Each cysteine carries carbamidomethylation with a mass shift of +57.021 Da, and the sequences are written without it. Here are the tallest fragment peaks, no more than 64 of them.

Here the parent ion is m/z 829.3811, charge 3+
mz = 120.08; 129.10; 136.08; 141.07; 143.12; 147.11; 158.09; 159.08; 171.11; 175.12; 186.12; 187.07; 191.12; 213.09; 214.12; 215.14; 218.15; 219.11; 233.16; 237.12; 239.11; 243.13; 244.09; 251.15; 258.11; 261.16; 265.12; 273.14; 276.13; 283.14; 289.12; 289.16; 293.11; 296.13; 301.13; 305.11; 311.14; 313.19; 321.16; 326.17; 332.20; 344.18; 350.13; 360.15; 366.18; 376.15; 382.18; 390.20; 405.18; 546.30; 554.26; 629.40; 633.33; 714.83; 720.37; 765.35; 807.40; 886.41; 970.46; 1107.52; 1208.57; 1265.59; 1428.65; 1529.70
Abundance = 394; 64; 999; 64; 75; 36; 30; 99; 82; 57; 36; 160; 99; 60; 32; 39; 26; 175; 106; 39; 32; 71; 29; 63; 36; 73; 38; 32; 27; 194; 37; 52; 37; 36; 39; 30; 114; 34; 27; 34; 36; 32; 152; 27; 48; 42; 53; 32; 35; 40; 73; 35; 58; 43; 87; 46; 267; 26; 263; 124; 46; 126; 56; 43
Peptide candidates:
  GEYFAFLETYGTHYSSSGSLGGR, 99%
Chemical formula: C112H156N28O37
Precursor mass error: +1.1 ppm
Intensity explained: 87%
Bonds covered: 15 of 22
Neutral mass: 2485.121 Da
Order taken from the database: G1-E2, F4-F6, L7-E8, G18-L20
Ions assigned: y1 (175.12), y3 (289.16), y6 (546.30), y7 (633.33), y8 (720.37), y9 (807.40), y10 (970.46), y11 (1107.52), y11^2+ (554.26), y12 (1208.57), y13 (1265.59), y14 (1428.65), y14^2+ (714.83), y15 (1529.70), y15^2+ (765.35), y17^2+ (886.41), b2 (187.07), b3 (350.13), y1-17 (158.09), a2 (159.08), int. LG-28 (143.12), int. LG (171.11), int. FA-28 (191.12), int. LE-28 (215.14), int. FA (219.11), int. FL-28 (233.16), int. TY-28 (237.12), int. TH (239.11), int. LE (243.13), int. FL (261.16), int. TY (265.12), int. HY-28 (273.14), int. YF-28 (283.14), int. EY (293.11), int. GTH (296.13), int. HY (301.13), int. YF (311.14), int. LET-18 (326.17), int. AFL (332.20), int. LET (344.18), int. FAF (366.18), int. YFA (382.18), int. FLE (390.20), F immonium (120.08), Y immonium (136.08)

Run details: The proteins underwent trypsin digestion. MS instrument: Q Exactive | fragmentation: HCD.